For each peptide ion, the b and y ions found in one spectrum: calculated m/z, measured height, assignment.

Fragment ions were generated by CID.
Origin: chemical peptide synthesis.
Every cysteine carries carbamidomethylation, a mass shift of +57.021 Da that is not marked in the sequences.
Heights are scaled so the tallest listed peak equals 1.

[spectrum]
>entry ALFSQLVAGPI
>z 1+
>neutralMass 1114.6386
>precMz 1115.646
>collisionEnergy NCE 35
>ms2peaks
(332.20 0.002) "b3"
(357.21 0.002) "y4"
(419.23 0.010) "b4"
(456.28 0.024) "y5"
(547.29 0.045) "b5"
(569.37 0.049) "y6"
(660.37 0.178) "b6"
(697.42 0.038) "y7"
(759.44 0.534) "b7"
(784.46 0.061) "y8"
(830.48 0.676) "b8"
(887.50 1.000) "b9"
(931.52 0.254) "y9"
(984.55 0.271) "b10"
(1044.61 0.027) "y10"

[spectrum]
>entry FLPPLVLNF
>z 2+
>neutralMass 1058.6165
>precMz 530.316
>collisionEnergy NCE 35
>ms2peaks
(166.09 0.017) "y1"
(261.16 0.041) "b2"
(280.13 0.043) "y2"
(358.21 0.007) "b3"
(393.21 0.689) "y3"
(455.27 0.004) "b4"
(492.28 0.044) "y4"
(568.35 0.047) "b5"
(605.37 0.003) "y5"
(667.42 1.000) "b6"
(702.42 0.010) "y6"
(780.50 0.066) "b7"
(799.47 0.096) "y7"
(894.54 0.045) "b8"
(912.56 0.001) "y8"

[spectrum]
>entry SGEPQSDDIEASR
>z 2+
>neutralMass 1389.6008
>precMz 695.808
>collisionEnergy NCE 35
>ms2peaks
(262.15 0.013) "y2"
(274.10 0.010) "b3"
(333.19 0.023) "y3"
(371.16 0.002) "b4"
(462.23 0.044) "y4"
(499.21 0.019) "b5"
(510.73 0.004) "y9(2+)"
(559.26 1.000) "y10(2+)"
(575.31 0.025) "y5"
(586.25 0.009) "b6"
(623.78 0.016) "y11(2+)"
(652.29 0.002) "y12(2+)"
(690.34 0.013) "y6"
(701.27 0.001) "b7"
(805.37 0.031) "y7"
(816.30 0.006) "b8"
(892.40 0.090) "y8"
(929.38 0.023) "b9"
(1020.46 0.010) "y9"
(1058.43 0.017) "b10"
(1117.51 0.071) "y10"
(1129.46 0.014) "b11"
(1216.50 0.006) "b12"
(1246.55 0.001) "y11"

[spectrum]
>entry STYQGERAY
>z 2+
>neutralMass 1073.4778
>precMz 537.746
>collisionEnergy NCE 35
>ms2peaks
(182.08 0.128) "y1"
(189.09 0.069) "b2"
(253.12 0.096) "y2"
(298.15 0.002) "y5(2+)"
(352.15 0.046) "b3"
(362.17 0.017) "y6(2+)"
(409.22 0.231) "y3"
(411.69 0.051) "b7(2+)"
(443.71 1.000) "y7(2+)"
(447.21 0.191) "b8(2+)"
(480.21 0.167) "b4"
(494.23 0.043) "y8(2+)"
(595.28 0.880) "y5"
(666.27 0.055) "b6"
(723.34 0.442) "y6"
(822.37 0.173) "b7"
(886.41 0.269) "y7"
(893.41 0.312) "b8"
(987.45 0.002) "y8"

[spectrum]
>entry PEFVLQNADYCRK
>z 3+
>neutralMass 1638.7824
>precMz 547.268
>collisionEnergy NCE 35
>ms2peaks
(227.10 0.172) "b2"
(232.13 0.002) "y3(2+)"
(303.21 0.011) "y2"
(313.66 0.109) "y4(2+)"
(371.17 0.018) "y5(2+)"
(374.17 0.084) "b3"
(406.69 0.029) "y6(2+)"
(463.24 0.065) "y3"
(463.71 0.065) "y7(2+)"
(473.24 0.080) "b4"
(527.74 0.087) "y8(2+)"
(584.28 0.187) "y9(2+)"
(586.32 0.064) "b5"
(626.31 0.099) "y4"
(633.82 0.165) "y10(2+)"
(707.35 1.000) "y11(2+)"
(714.38 0.038) "b6"
(741.33 0.110) "y5"
(747.35 0.015) "b12(2+)"
(771.87 0.470) "y12(2+)"
(812.37 0.040) "y6"
(828.43 0.019) "b7"
(899.46 0.005) "b8"
(926.41 0.051) "y7"
(1014.49 0.027) "b9"
(1054.47 0.011) "y8"
(1167.56 0.008) "y9"
(1177.55 0.001) "b10"
(1337.58 0.001) "b11"

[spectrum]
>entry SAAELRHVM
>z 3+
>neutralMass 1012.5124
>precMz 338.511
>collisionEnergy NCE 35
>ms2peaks
(150.06 0.023) "y1"
(159.08 0.134) "b2"
(230.11 0.011) "b3"
(249.13 0.016) "y2"
(271.65 0.001) "y4(2+)"
(314.67 0.003) "b6(2+)"
(328.19 0.138) "y5(2+)"
(359.16 0.015) "b4"
(383.20 0.027) "b7(2+)"
(386.19 0.001) "y3"
(392.71 0.024) "y6(2+)"
(428.23 1.000) "y7(2+)"
(432.74 0.045) "b8(2+)"
(463.75 0.137) "y8(2+)"
(472.24 0.001) "b5"
(542.29 0.002) "y4"
(628.34 0.001) "b6"
(655.37 0.004) "y5"
(765.40 0.001) "b7"
(784.41 0.001) "y6"